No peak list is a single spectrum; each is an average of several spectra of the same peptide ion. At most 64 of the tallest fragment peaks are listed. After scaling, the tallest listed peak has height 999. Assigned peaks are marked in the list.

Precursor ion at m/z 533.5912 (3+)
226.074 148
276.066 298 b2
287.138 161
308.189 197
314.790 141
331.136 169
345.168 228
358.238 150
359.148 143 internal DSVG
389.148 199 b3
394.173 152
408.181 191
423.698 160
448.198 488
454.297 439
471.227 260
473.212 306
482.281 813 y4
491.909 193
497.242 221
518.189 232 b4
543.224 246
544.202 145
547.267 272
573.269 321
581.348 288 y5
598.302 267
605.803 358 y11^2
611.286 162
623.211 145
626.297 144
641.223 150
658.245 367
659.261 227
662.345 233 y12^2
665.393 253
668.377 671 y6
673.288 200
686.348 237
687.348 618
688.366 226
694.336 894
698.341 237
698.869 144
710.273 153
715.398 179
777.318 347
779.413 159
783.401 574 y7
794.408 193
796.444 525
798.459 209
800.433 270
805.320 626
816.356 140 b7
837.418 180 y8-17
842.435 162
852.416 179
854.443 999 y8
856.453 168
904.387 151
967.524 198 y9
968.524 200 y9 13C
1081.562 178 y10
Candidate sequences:
* DC(cam)LENLADSVGHLR | 0.99
Share of listed intensity explained: 32%
Backbone bonds with an ion: 9 of 13
Stretches of unproven order: D1-C2, G11-R14

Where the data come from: Sample organism: Zea mays. These are CID spectra.